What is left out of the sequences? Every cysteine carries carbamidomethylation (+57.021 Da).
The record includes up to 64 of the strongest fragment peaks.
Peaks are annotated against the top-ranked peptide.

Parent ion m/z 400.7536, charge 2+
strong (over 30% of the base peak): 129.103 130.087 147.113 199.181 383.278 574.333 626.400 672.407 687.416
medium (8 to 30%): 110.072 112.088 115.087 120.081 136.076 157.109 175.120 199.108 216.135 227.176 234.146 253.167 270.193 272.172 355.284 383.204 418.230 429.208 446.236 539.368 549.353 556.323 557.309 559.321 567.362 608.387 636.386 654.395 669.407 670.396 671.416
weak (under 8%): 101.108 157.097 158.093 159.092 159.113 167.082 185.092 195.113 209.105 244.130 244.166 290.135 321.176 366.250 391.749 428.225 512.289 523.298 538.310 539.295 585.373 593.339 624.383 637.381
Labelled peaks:
y1+ 147.113
y2+ 234.146
y3+ 321.176
y4+ 418.230
y5+ 574.333
y6+ 687.416
b2+ 227.176
b3+ 383.278
b5+ 567.362
b6+ 654.395
y1-H2O+ 129.103
y1-NH3+ 130.087
y2-H2O+ 216.135
y5-H2O+ 556.323
y5-NH3+ 557.309
y6-H2O+ 669.407
y6-NH3+ 670.396
b3-NH3+ 366.250
b5-H2O+ 549.353
b6-H2O+ 636.386
a2+ 199.181
a3+ 355.284
a5+ 539.368
a6+ 626.400
parent-H2O++ 391.749
PS-CO internal 157.097
PS-H2O internal 167.082
PS internal 185.092
IR internal 270.193
RPSS internal 428.225
imm. K 101.108
imm. R-NH3 112.088
Rank 1: LIRPSSK
Reliability: 99%
Chemical formula: C35H65N11O10
Calculated monoisotopic mass: 799.4916 Da
Mass error: +1.3 ppm
Backbone bonds with an ion: 6 of 6
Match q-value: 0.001
Peptide ends: one end was not made by the enzyme
Order not shown by the fragments: none

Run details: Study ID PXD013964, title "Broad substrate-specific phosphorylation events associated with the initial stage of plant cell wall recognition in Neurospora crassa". Sample origin: Neurospora crassa. Enzymatic digestion was performed using trypsin. Which instrument? Q Exactive.